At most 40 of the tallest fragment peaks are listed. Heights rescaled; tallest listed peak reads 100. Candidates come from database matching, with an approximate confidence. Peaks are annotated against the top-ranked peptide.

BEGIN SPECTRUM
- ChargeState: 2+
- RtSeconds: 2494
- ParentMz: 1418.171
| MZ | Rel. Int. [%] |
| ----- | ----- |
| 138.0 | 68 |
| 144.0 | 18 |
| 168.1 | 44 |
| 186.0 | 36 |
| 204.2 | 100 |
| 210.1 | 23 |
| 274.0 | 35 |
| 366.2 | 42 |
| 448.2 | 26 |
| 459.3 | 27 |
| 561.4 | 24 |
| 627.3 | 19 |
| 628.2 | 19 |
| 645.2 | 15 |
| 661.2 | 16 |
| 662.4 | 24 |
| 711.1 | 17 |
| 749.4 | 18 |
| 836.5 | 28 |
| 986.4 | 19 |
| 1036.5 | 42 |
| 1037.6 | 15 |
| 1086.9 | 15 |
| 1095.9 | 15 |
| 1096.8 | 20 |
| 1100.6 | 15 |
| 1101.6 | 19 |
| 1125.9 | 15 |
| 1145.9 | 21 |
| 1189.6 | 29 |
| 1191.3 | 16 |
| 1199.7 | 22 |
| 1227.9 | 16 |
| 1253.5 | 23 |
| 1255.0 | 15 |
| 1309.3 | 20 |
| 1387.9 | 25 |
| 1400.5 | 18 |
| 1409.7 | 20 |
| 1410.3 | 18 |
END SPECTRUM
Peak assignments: 448.2 = y4+, 561.4 = y5+ +L, 662.4 = y6+ +T, 749.4 = y7+ +S, 836.5 = y8+ +S, 1036.5 = y10+ +SL, 1199.7 = y11+ +Y, 1387.9 = y13+ +ST, 1145.9 = y21++, 459.3 = b4+, 627.3 = b6-H2O+, 986.4 = b9-NH3+, 1100.6 = b10-H2O+, 1101.6 = b10-NH3+, 1037.6 = y10+ isotope
Peptide: NSQESVTEQDSKDSTYSLSSTLTLSK, 90%
Mods: none; Molecular formula: C116H191N31O51; Calculated monoisotopic mass: 2834.3305 Da; Cleavage: one end was not made by the enzyme; Order not fixed by the main ion series: N1-E4, V6-D13, S14-T15, S17-L18, T23-K26

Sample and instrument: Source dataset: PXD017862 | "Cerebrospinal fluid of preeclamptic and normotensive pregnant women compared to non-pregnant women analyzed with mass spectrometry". Sample: Homo sapiens. Conditions of this sample: material: cerebrospinal fluid. The peptides come from proteins digested with trypsin. The fragmentation method was HCD, and the measurements were made on Orbitrap Fusion Lumos. MS2 resolution: low (0.5 m/z tolerance).